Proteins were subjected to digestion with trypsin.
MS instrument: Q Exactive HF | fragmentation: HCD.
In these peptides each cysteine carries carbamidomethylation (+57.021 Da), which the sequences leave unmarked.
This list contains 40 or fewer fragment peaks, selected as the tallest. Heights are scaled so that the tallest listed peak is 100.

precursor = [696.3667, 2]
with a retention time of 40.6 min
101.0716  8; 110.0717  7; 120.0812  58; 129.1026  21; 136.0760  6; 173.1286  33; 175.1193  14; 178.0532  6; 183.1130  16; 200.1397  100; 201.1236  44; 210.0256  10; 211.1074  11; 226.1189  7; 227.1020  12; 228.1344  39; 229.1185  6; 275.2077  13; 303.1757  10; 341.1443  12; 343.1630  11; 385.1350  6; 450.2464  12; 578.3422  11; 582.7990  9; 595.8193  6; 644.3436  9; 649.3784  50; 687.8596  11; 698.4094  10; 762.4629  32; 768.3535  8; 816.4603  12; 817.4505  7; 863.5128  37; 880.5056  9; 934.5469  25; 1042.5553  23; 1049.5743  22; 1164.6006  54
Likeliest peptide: NLDDATIAKFQR
Match probability: 99%
Also possible: none in contention
Chemical formula: C60H98N18O20 | Monoisotopic mass: 1390.7205 Da | Intensity explained: 71% | Backbone bonds with an ion: 10 of 11
Matched peaks: y1 175.12, y2 303.18, y3 450.25, y4 578.34, y5 649.38, y6 762.46, y7 863.51, y8 934.55, y9 1049.57, y10 1164.60, y10++ 582.80, b2 228.13, b3 343.16, b2-NH3 211.11, a2 200.14, p-NH3++ 687.86, internal LD-CO 201.12, internal LD 229.12, imm Q 101.07, imm F 120.08